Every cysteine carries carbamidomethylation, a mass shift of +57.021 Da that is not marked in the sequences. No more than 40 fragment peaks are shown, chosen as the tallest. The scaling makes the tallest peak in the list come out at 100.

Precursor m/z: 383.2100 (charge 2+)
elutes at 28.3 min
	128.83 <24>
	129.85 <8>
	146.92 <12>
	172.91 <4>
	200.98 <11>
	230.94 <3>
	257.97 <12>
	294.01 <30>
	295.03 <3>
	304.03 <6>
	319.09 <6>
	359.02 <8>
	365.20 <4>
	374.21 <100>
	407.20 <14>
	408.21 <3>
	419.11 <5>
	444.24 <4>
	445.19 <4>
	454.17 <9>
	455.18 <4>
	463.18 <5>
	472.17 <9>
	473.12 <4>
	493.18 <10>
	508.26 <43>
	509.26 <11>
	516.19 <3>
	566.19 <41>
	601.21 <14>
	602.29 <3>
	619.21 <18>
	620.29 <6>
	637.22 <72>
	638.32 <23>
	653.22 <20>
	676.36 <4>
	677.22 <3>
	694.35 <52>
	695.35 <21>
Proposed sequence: AGETIFK (confidence 99%)
Elemental formula: C35H56N8O11
Monoisotopic mass: 764.4069 Da
Intensity explained: 77%
Backbone bonds with an ion: 6 of 6
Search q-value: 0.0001
Source protein: Cytochrome c family protein (HLI17_28065, A0A7Y2RA65)
Position in protein: 73-79
Observed mass: 764.405 Da
What each peak is: 146.92 y1, 294.01 y2, 407.20 y3, 508.26 y4, 637.22 y5, 319.09 y5++, 694.35 y6, 128.83 b2, 257.97 b3, 359.02 b4, 472.17 b5, 619.21 b6, 676.36 y6-H2O, 454.17 b5-H2O, 601.21 b6-H2O, 374.21 prec-H2O++, 408.21 y3 isotope, 455.18 b5-H2O isotope, 509.26 y4 isotope, 602.29 b6-H2O isotope, 638.32 y5 isotope, 695.35 y6 isotope

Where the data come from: Source species: Rhizobium cf. leguminosarum. Sample details: material: whole cell lysate; treatment: sulfoquinovose. The sample was digested using trypsin. The peptide ions were fragmented by CID; the mass spectrometer was LTQ Orbitrap Elite. Fragment m/z values are accurate only to about 0.5.